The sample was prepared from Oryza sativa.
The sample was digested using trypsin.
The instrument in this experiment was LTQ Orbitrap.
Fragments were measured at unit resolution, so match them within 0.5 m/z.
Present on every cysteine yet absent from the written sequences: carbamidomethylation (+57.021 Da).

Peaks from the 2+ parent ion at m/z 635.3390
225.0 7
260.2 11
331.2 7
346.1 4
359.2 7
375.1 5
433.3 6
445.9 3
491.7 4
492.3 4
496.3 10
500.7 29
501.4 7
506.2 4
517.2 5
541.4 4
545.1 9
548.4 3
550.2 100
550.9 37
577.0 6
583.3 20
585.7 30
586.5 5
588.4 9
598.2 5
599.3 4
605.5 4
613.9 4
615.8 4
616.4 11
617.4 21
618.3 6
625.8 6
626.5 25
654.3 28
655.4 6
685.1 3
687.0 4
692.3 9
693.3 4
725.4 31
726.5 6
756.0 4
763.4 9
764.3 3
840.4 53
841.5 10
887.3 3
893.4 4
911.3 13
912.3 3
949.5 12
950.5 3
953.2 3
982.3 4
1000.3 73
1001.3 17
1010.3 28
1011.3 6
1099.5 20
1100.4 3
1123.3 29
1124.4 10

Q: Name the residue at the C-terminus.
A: The residue is lysine (K).

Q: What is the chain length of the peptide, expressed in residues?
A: 12 residues long.

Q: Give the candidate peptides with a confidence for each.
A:
1. VAVCDAASHVLK (99%)

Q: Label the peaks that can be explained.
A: 260.2 = y2, 359.2 = y3, 496.3 = y4, 500.7 = y9++, 517.2 = a5, 545.1 = b5, 550.2 = y10++, 583.3 = y5, 585.7 = y11++, 598.2 = b6-H2O, 616.4 = b6, 626.5 = precursor-H2O++, 654.3 = y6, 655.4 = y6 isotope, 687.0 = b7, 725.4 = y7, 726.5 = y7 isotope, 840.4 = y8, 841.5 = y8 isotope, 893.4 = b9-H2O, 911.3 = b9, 912.3 = b9 isotope, 1000.3 = y9, 1001.3 = y9 isotope, 1010.3 = b10, 1011.3 = b10 isotope, 1099.5 = y10, 1100.4 = y10 isotope, 1123.3 = b11, 1124.4 = b11 isotope

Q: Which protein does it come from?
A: Os12g0555500 protein (Os12g0555500, B9GDP9), residues 70 to 81.

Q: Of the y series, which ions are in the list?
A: y2, y3, y4, y5, y6, y7, y8, y9, y10 and y11.